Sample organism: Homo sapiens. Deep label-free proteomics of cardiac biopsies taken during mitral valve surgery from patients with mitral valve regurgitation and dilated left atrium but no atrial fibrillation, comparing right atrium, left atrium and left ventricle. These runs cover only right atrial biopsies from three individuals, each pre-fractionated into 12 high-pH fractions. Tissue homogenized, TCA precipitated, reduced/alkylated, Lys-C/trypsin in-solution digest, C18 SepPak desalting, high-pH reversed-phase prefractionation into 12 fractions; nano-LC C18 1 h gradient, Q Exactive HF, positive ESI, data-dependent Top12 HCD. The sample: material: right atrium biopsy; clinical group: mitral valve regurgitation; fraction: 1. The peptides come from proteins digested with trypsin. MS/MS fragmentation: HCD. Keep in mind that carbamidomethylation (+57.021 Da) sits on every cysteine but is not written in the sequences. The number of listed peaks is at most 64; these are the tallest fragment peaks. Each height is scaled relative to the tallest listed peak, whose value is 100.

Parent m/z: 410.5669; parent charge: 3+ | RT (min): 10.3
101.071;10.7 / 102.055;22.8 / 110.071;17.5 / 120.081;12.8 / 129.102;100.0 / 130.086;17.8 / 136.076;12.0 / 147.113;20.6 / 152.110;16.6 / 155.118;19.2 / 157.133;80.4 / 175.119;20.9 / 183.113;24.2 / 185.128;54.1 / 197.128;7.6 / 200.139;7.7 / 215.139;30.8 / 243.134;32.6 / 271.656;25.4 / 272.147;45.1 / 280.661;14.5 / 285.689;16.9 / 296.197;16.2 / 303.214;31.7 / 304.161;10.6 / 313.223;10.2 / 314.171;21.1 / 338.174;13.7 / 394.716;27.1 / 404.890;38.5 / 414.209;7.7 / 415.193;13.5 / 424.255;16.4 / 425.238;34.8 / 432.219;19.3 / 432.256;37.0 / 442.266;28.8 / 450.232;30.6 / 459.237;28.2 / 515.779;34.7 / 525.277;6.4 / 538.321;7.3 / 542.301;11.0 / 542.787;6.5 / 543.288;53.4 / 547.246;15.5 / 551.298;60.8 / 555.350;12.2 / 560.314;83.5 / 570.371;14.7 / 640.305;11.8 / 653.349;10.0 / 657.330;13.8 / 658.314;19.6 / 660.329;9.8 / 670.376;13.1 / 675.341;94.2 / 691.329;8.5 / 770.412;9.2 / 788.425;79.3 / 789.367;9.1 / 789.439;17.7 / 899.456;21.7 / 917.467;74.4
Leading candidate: KALELDQERK (0.99)
Formula: C52H92N16O18
Calculated monoisotopic mass: 1228.6776 Da
Explained intensity: 86%
Cleavages seen: 9 of 9
From protein: Radixin (RDX, P35241)
Location: 371-380
Residues whose order the peaks leave open: none
Matched peaks:
147.113 y1+ +K
303.214 y2+ +R
152.110 y2++
432.256 y3+ +E
560.314 y4+ +Q
280.661 y4++
675.341 y5+ +D
338.174 y5++
788.425 y6+ +L
394.716 y6++
917.467 y7+ +E
459.237 y7++
515.779 y8++ +L
551.298 y9++ +A
200.139 b2+ +KA
313.223 b3+ +L
442.266 b4+ +E
555.350 b5+ +L
670.376 b6+ +D
129.102 y1-H2O+
130.086 y1-NH3+
542.301 y4-H2O+
543.288 y4-NH3+
271.656 y4-H2O++
272.147 y4-NH3++
657.330 y5-H2O+
658.314 y5-NH3+
770.412 y6-H2O+
899.456 y7-H2O+
450.232 y7-H2O++
542.787 y9-NH3++
183.113 b2-NH3+
296.197 b3-NH3+
424.255 b4-H2O+
425.238 b4-NH3+
538.321 b5-NH3+
653.349 b6-NH3+
404.890 p-NH3+++
157.133 int. AL-CO
185.128 int. AL
215.139 int. LE-CO
243.134 int. LE
314.171 int. ALE
414.209 int. QER
101.071 imm. Q
102.055 imm. E